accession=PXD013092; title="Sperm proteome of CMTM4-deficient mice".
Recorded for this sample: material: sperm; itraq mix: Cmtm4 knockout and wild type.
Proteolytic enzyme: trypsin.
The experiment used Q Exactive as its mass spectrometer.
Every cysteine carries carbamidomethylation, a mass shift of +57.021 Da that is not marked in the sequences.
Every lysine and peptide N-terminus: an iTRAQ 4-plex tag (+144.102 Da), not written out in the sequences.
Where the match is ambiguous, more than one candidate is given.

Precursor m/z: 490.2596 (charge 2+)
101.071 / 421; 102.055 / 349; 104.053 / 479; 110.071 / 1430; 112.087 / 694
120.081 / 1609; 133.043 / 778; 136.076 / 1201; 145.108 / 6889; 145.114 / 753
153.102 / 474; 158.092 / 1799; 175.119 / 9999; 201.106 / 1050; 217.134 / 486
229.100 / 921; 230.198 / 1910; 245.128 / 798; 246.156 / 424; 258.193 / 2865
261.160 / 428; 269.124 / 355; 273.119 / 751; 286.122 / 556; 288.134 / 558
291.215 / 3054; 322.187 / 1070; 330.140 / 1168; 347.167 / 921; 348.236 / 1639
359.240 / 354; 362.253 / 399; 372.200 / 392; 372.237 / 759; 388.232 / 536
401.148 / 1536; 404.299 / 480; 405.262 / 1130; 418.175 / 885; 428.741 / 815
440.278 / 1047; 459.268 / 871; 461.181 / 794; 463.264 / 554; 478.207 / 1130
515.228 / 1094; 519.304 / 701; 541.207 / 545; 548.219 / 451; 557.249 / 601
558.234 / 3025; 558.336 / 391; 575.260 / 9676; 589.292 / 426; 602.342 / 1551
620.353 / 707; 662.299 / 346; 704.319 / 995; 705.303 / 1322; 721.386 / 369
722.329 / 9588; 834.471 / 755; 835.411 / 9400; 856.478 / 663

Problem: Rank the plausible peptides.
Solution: IFPMGDR
Match confidence: 99%
Close rivals: none in contention

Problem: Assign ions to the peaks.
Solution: 104.053 -> imm(M) | 112.087 -> imm(R-NH3) | 120.081 -> imm(F) | 145.108 -> tag ion | 158.092 -> y1-NH3 | 175.119 -> y1 | 201.106 -> internal-PM-CO | 217.134 -> internal-FP-CO | 229.100 -> internal-PM | 230.198 -> a1 | 245.128 -> internal-FP | 258.193 -> b1 | 273.119 -> y2-NH3 | 286.122 -> internal-PMG | 288.134 -> y5²⁺ | 330.140 -> y3-NH3 | 347.167 -> y3 | 401.148 -> internal-PMGD | 405.262 -> b2 | 461.181 -> y4-NH3 | 478.207 -> y4 | 557.249 -> y5-H2O | 558.234 -> y5-NH3 | 575.260 -> y5 | 704.319 -> y6-H2O | 705.303 -> y6-NH3 | 722.329 -> y6

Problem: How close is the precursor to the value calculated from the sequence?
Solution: Calc. m/z 490.2612, error -3.3 ppm.

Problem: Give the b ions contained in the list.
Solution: b1 and b2.

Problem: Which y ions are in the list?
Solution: y1, y3, y4, y5 and y6.

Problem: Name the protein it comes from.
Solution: Proteasome subunit beta type-3 (Psmb3, Q9R1P1), residues 42 to 48.